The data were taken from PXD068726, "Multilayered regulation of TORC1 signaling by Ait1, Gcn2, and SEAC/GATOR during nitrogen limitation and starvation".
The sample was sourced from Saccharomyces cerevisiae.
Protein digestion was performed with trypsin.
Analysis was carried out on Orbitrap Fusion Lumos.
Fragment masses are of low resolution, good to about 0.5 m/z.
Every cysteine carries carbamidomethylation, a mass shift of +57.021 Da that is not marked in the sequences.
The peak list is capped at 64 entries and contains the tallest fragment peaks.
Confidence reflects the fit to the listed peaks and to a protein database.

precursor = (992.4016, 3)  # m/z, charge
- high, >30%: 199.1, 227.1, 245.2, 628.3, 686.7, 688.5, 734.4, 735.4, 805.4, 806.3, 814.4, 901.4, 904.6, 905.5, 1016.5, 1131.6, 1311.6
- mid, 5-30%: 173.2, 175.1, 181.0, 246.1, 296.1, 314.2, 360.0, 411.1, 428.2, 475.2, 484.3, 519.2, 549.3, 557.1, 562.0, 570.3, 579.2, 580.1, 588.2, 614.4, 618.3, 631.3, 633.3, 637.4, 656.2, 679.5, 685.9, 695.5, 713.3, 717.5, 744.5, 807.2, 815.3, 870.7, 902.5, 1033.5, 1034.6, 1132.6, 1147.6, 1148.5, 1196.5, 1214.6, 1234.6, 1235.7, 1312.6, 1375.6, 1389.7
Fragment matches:
| m/z | ion |
|---|---|
| 175.1 | y(1) +R |
| 618.3 | y(5) |
| 717.5 | y(6) +V |
| 814.4 | y(7) +P |
| 901.4 | y(8) +S |
| 1016.5 | y(9) +D |
| 1131.6 | y(10) +D |
| 1375.6 | y(12) +PM[+15.9949] |
| 688.5 | y(12)²⁺ |
| 637.4 | b(11)²⁺ |
| 686.7 | b(12)²⁺ +V |
| 744.5 | b(13)²⁺ +D |
| 199.1 | b(2)-H3PO4 |
| 549.3 | b(5)-H3PO4 |
| 588.2 | b(11)-H3PO4²⁺ |
| 695.5 | b(13)-H3PO4²⁺ |
| 735.4 | b(13)-H2O²⁺ |
| 815.3 | y(7) 13C |
| 902.5 | y(8) 13C |
| 1132.6 | y(10) 13C |
Assignment: ES[+79.9663]VHNHSDGDDVDIPM[+15.9949]DDSPVNEEAR
Reliability: moderate
Next best: ESVHNHS[+79.9663]DGDDVDIPM[+15.9949]DDSPVNEEAR - very low
The fragments leave the site open.
Protein match: Serine/arginine (SR)-type shuttling mRNA binding protein HRB1 (HRB1, P38922); Position in protein: 337-362; Organism: Saccharomyces cerevisiae